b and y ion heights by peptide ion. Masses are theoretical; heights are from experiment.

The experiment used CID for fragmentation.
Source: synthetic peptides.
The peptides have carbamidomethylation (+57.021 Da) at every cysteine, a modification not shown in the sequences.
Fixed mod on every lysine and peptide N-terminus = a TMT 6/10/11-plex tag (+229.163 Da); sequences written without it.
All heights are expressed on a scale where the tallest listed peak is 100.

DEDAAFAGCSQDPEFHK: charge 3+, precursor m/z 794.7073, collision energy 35
mz: 257.171, i: 6, assignment: y(2)++
mz: 330.705, i: 21, assignment: y(3)++
mz: 345.197, i: 4, assignment: b(1)
mz: 376.276, i: 37, assignment: y(1)
mz: 395.226, i: 3, assignment: y(4)++
mz: 443.753, i: 100, assignment: y(5)++
mz: 474.240, i: 4, assignment: b(2)
mz: 501.266, i: 6, assignment: y(6)++
mz: 513.335, i: 42, assignment: y(2)
mz: 565.296, i: 1, assignment: y(7)++
mz: 589.267, i: 26, assignment: b(3)
mz: 608.812, i: 10, assignment: y(8)++
mz: 660.304, i: 39, assignment: b(4)
mz: 688.827, i: 10, assignment: y(9)++
mz: 717.338, i: 20, assignment: y(10)++
mz: 731.341, i: 44, assignment: b(5)
mz: 752.856, i: 12, assignment: y(11)++
mz: 826.390, i: 5, assignment: y(12)++
mz: 861.909, i: 3, assignment: y(13)++
mz: 878.409, i: 38, assignment: b(6)
mz: 886.498, i: 76, assignment: y(5)
mz: 897.428, i: 28, assignment: y(14)++
mz: 949.446, i: 35, assignment: b(7)
mz: 954.941, i: 5, assignment: y(15)++
mz: 1001.525, i: 16, assignment: y(6)
mz: 1003.923, i: 13, assignment: b(16)++
mz: 1006.468, i: 19, assignment: b(8)
mz: 1019.462, i: 3, assignment: y(16)++
mz: 1129.584, i: 4, assignment: y(7)
mz: 1166.499, i: 13, assignment: b(9)
mz: 1216.616, i: 6, assignment: y(8)
mz: 1253.531, i: 4, assignment: b(10)
mz: 1381.589, i: 7, assignment: b(11)
mz: 1433.668, i: 3, assignment: y(10)
mz: 1496.616, i: 47, assignment: b(12)
mz: 1722.711, i: 2, assignment: b(14)
mz: 1869.780, i: 2, assignment: b(15)

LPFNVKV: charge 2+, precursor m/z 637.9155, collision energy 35
mz: 343.254, i: 48, assignment: b(1)
mz: 344.731, i: 7, assignment: y(4)++
mz: 466.792, i: 3, assignment: y(6)++
mz: 475.344, i: 11, assignment: y(2)
mz: 574.413, i: 4, assignment: y(3)
mz: 579.376, i: 14, assignment: b(6)++
mz: 587.375, i: 5, assignment: b(3)
mz: 688.456, i: 7, assignment: y(4)
mz: 701.418, i: 4, assignment: b(4)
mz: 800.487, i: 4, assignment: b(5)
mz: 835.524, i: 3, assignment: y(5)
mz: 932.577, i: 100, assignment: y(6)

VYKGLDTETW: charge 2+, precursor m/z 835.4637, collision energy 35
mz: 306.145, i: 2, assignment: y(2)
mz: 329.239, i: 6, assignment: b(1)
mz: 492.302, i: 3, assignment: b(2)
mz: 510.336, i: 8, assignment: b(5)++
mz: 567.850, i: 100, assignment: b(6)++
mz: 618.374, i: 10, assignment: b(7)++
mz: 682.895, i: 83, assignment: b(8)++
mz: 733.419, i: 57, assignment: b(9)++
mz: 764.346, i: 1, assignment: y(6)
mz: 821.368, i: 2, assignment: y(7)
mz: 849.560, i: 4, assignment: b(3)
mz: 906.581, i: 2, assignment: b(4)
mz: 1019.665, i: 3, assignment: b(5)
mz: 1134.692, i: 6, assignment: b(6)
mz: 1178.625, i: 4, assignment: y(8)
mz: 1235.740, i: 2, assignment: b(7)
mz: 1341.689, i: 10, assignment: y(9)
mz: 1364.783, i: 3, assignment: b(8)

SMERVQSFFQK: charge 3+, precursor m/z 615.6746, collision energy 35
mz: 317.202, i: 12, assignment: b(1)
mz: 326.205, i: 12, assignment: y(3)++
mz: 367.197, i: 24, assignment: b(4)++
mz: 376.276, i: 65, assignment: y(1)
mz: 416.731, i: 12, assignment: b(5)++
mz: 448.243, i: 18, assignment: b(2)
mz: 480.760, i: 12, assignment: b(6)++
mz: 504.334, i: 71, assignment: y(2)
mz: 524.276, i: 24, assignment: b(7)++
mz: 556.819, i: 6, assignment: y(7)++
mz: 577.285, i: 47, assignment: b(3)
mz: 597.811, i: 35, assignment: b(8)++
mz: 634.869, i: 59, assignment: y(8)++
mz: 651.403, i: 100, assignment: y(3)
mz: 671.345, i: 35, assignment: b(9)++
mz: 699.391, i: 18, assignment: y(9)++
mz: 735.374, i: 29, assignment: b(10)++
mz: 764.911, i: 41, assignment: y(10)++
mz: 798.471, i: 35, assignment: y(4)
mz: 885.503, i: 35, assignment: y(5)
mz: 960.513, i: 6, assignment: b(6)
mz: 1013.562, i: 18, assignment: y(6)
mz: 1112.630, i: 12, assignment: y(7)

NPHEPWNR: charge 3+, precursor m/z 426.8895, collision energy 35
mz: 175.119, i: 2, assignment: y(1)
mz: 286.651, i: 22, assignment: y(4)++
mz: 289.162, i: 44, assignment: y(2)
mz: 344.213, i: 9, assignment: b(1)
mz: 354.187, i: 100, assignment: b(4)++
mz: 402.714, i: 4, assignment: b(5)++
mz: 441.266, i: 8, assignment: b(2)
mz: 468.228, i: 4, assignment: y(7)++
mz: 475.241, i: 6, assignment: y(3)
mz: 495.753, i: 1, assignment: b(6)++
mz: 552.775, i: 4, assignment: b(7)++
mz: 572.294, i: 94, assignment: y(4)
mz: 578.325, i: 14, assignment: b(3)
mz: 701.337, i: 14, assignment: y(5)
mz: 707.367, i: 9, assignment: b(4)

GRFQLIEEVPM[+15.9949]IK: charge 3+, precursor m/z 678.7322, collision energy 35
mz: 367.228, i: 41, assignment: y(4)++
mz: 376.276, i: 15, assignment: y(1)
mz: 472.798, i: 4, assignment: b(6)++
mz: 489.360, i: 15, assignment: y(2)
mz: 537.319, i: 15, assignment: b(7)++
mz: 601.840, i: 59, assignment: b(8)++
mz: 602.346, i: 44, assignment: y(8)++
mz: 636.395, i: 7, assignment: y(3)
mz: 651.374, i: 100, assignment: b(9)++
mz: 658.888, i: 7, assignment: y(9)++
mz: 699.901, i: 4, assignment: b(10)++
mz: 733.448, i: 59, assignment: y(4)
mz: 773.418, i: 7, assignment: b(11)++
mz: 829.961, i: 7, assignment: b(12)++
mz: 832.516, i: 7, assignment: y(5)
mz: 1202.673, i: 7, assignment: b(8)
mz: 1203.686, i: 4, assignment: y(8)
mz: 1301.741, i: 22, assignment: b(9)

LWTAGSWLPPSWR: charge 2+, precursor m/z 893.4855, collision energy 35
mz: 343.254, i: 17, assignment: b(1)
mz: 361.198, i: 1, assignment: y(2)
mz: 448.230, i: 2, assignment: y(3)
mz: 529.334, i: 15, assignment: b(2)
mz: 543.280, i: 1, assignment: y(9)++
mz: 545.283, i: 7, assignment: y(4)
mz: 629.322, i: 1, assignment: y(11)++
mz: 630.381, i: 15, assignment: b(3)
mz: 642.336, i: 84, assignment: y(5)
mz: 701.418, i: 14, assignment: b(4)
mz: 722.362, i: 1, assignment: y(12)++
mz: 755.420, i: 15, assignment: y(6)
mz: 758.440, i: 100, assignment: b(5)
mz: 845.472, i: 21, assignment: b(6)
mz: 941.499, i: 12, assignment: y(7)
mz: 1028.531, i: 10, assignment: y(8)
mz: 1031.551, i: 27, assignment: b(7)
mz: 1085.553, i: 29, assignment: y(9)
mz: 1144.635, i: 68, assignment: b(8)
mz: 1156.590, i: 23, assignment: y(10)
mz: 1241.688, i: 2, assignment: b(9)
mz: 1257.637, i: 28, assignment: y(11)
mz: 1425.773, i: 3, assignment: b(11)
mz: 1443.717, i: 34, assignment: y(12)
mz: 1611.852, i: 3, assignment: b(12)

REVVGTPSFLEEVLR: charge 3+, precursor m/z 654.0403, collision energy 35
mz: 193.639, i: 2, assignment: b(1)++
mz: 258.661, i: 12, assignment: y(4)++
mz: 288.203, i: 4, assignment: y(2)
mz: 307.695, i: 6, assignment: b(3)++
mz: 357.229, i: 7, assignment: b(4)++
mz: 386.271, i: 17, assignment: b(1)
mz: 387.271, i: 22, assignment: y(3)
mz: 436.264, i: 35, assignment: b(6)++
mz: 453.258, i: 5, assignment: y(7)++
mz: 484.790, i: 8, assignment: b(7)++
mz: 515.314, i: 6, assignment: b(2)
mz: 516.314, i: 44, assignment: y(4)
mz: 528.306, i: 43, assignment: b(8)++
mz: 545.301, i: 73, assignment: y(9)++
mz: 595.824, i: 6, assignment: y(10)++
mz: 601.840, i: 62, assignment: b(9)++
mz: 614.382, i: 3, assignment: b(3)
mz: 624.335, i: 2, assignment: y(11)++
mz: 645.357, i: 55, assignment: y(5)
mz: 658.382, i: 16, assignment: b(10)++
mz: 713.451, i: 14, assignment: b(4)
mz: 722.904, i: 62, assignment: b(11)++
mz: 758.441, i: 48, assignment: y(6)
mz: 770.472, i: 8, assignment: b(5)
mz: 787.425, i: 100, assignment: b(12)++
mz: 836.959, i: 57, assignment: b(13)++
mz: 871.520, i: 34, assignment: b(6)
mz: 893.501, i: 34, assignment: b(14)++
mz: 905.509, i: 44, assignment: y(7)
mz: 992.541, i: 34, assignment: y(8)
mz: 1055.605, i: 5, assignment: b(8)
mz: 1089.594, i: 47, assignment: y(9)
mz: 1190.642, i: 3, assignment: y(10)
mz: 1202.673, i: 5, assignment: b(9)
mz: 1247.663, i: 6, assignment: y(11)
mz: 1315.757, i: 1, assignment: b(10)
mz: 1346.731, i: 1, assignment: y(12)
mz: 1445.800, i: 3, assignment: y(13)